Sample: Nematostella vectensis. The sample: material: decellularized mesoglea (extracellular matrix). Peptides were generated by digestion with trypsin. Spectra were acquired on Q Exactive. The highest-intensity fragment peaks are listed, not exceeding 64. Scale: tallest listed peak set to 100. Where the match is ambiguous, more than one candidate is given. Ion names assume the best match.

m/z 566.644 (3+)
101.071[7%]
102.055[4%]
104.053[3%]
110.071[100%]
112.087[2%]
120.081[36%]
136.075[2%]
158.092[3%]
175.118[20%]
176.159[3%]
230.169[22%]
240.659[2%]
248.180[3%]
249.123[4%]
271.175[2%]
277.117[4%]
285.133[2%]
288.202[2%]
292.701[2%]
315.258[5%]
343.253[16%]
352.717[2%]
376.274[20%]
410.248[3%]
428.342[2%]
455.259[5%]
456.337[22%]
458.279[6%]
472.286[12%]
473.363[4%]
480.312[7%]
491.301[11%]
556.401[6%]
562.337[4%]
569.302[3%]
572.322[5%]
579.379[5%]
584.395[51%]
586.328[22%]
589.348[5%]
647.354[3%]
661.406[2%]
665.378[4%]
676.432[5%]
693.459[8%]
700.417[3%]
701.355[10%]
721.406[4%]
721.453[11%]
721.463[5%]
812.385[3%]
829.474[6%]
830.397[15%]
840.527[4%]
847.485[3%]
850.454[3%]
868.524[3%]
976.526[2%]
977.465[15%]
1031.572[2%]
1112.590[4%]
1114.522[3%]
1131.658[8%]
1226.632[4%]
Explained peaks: 101.071: Imm-Q | 102.055: Imm-E | 110.071: Imm-H | 112.087: Imm-R-NH3 | 120.081: Imm-F | 158.092: y1-NH3 | 175.118: y1 | 230.169: cleaved tag | 249.123: int(FE-CO) | 271.175: y2-NH3 | 277.117: int(FE) | 285.133: int(HF) | 288.202: y2 | 315.258: a1 | 343.253: b1 | 352.717: b4-NH3^2 | 428.342: a2 | 455.259: y4-NH3 | 456.337: b2 | 472.286: y4 | 556.401: a3 | 569.302: y5-NH3 | 584.395: b3 | 586.328: y5 | 693.459: a4 | 701.355: y6 | 721.453: b4 | 812.385: y7-H2O | 830.397: y7 | 840.527: a5 | 868.524: b5 | 977.465: y8 | 1112.590: b7 | 1114.522: y9 | 1226.632: b8
ID: [TMT6plex]-LIQHFEDNPSLR - confident
Modified residues: a TMT 6/10/11-plex tag on the N-terminus | Formula: C73[13C]4H121N20[15N]O22 | Monoisotopic mass: 1696.9100 Da | Share of listed intensity explained: 76% | Backbone bonds with an ion: 10 of 11 | Protein match: Inositol-pentakisphosphate 2-kinase (NEMVEDRAFT_v1g194596, A7SXN9) | Location: 361-372 | Protein's organism: Nematostella vectensis | Order not shown by the fragments: P9-S10